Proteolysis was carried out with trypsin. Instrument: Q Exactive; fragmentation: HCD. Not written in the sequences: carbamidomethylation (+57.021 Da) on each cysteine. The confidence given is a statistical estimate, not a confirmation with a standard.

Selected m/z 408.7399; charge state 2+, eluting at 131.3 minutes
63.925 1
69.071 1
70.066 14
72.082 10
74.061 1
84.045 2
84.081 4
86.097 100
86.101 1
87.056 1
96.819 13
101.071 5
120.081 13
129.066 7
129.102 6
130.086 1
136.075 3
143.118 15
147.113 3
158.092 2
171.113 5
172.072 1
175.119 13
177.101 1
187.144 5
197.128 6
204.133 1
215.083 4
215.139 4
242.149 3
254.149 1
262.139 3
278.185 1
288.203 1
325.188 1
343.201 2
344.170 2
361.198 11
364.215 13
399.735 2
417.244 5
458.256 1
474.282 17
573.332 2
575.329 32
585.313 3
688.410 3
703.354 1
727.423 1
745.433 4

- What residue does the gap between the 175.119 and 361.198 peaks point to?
  That is a gap of 186.079, so it matches tryptophan (W) (residue mass 186.079).

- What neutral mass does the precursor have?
  With 1.00728 as the proton mass, (m/z − 1.00728) × 2 = 815.465 Da.

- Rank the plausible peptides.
  AGLTLWR
P(correct): 99%

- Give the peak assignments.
  86.097 immonium L/I, 575.329 y4+, 474.282 y3+, 143.118 GL-CO internal, 364.215 y6-H2O++, 175.119 y1+, 361.198 y2+, 129.066 b2+, 197.128 LT-H2O internal, 187.144 LT-CO internal, 171.113 GL internal, 101.071 a2+, 215.139 LT internal, 745.433 y6+, 688.410 y5+, 242.149 b3+, 399.735 p-H2O++, 343.201 b4+, 344.170 y2-NH3+, 158.092 y1-NH3+, 74.061 immonium T, 325.188 b4-H2O+, 727.423 y6-H2O+

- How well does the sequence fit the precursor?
  The calculated m/z comes out at 408.7400, for an error of -0.2 ppm.

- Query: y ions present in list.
  y1, y2, y3, y4, y5 and y6.